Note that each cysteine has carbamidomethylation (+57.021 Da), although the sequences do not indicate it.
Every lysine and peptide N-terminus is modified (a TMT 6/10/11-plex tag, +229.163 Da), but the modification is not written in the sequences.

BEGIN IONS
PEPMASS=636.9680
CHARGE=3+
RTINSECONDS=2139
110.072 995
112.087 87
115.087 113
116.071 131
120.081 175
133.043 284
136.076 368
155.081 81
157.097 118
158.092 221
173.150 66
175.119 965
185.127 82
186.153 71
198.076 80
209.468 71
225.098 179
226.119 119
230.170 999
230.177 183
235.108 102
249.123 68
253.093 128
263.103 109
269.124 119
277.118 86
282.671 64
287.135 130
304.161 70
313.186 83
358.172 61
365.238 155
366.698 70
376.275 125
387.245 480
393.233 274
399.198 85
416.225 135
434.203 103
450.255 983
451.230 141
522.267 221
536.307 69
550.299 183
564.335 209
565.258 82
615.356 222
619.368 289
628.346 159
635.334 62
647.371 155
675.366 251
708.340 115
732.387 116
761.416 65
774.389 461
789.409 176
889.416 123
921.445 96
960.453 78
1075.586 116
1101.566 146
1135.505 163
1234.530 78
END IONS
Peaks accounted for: 175.119 -> y1 +R, 304.161 -> y2 +E, 451.230 -> y3 +F, 226.119 -> y3++, 550.299 -> y4 +V, 774.389 -> y6 +HS, 889.416 -> y7 +D, 960.453 -> y8 +A, 1234.530 -> y11 +GGC, 393.233 -> b1 +Y, 450.255 -> b2 +G, 675.366 -> b4 +PQ, 732.387 -> b5 +G, 789.409 -> b6 +G, 1135.505 -> b9 +CAD, 158.092 -> y1-NH3, 287.135 -> y2-NH3, 434.203 -> y3-NH3, 365.238 -> a1, 647.371 -> a4, 761.416 -> a6, 155.081 -> int GP, 225.098 -> int HS, 249.123 -> int FE-CO, 253.093 -> int DH, 277.118 -> int FE, 110.072 -> imm H, 112.087 -> imm R-NH3, 120.081 -> imm F, 133.043 -> imm C(cam), 136.076 -> imm Y, 230.170 -> tag ion
Top hit: YGPQGGCADHSVFER (confident)
PTMs: only the fixed ones | Precursor error: +1.8 ppm | Protein: Disintegrin and metalloproteinase domain-containing protein 10 (ADAM10, O14672) | Measured neutral mass: 1907.882 Da

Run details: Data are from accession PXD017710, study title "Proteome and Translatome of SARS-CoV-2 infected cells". The analysed material came from Homo sapiens. Conditions of this sample: run type: fraction series; material: cells; fraction: 2. Proteins were subjected to digestion with trypsin. Instrument used: Q Exactive HF. Fragmentation used: HCD.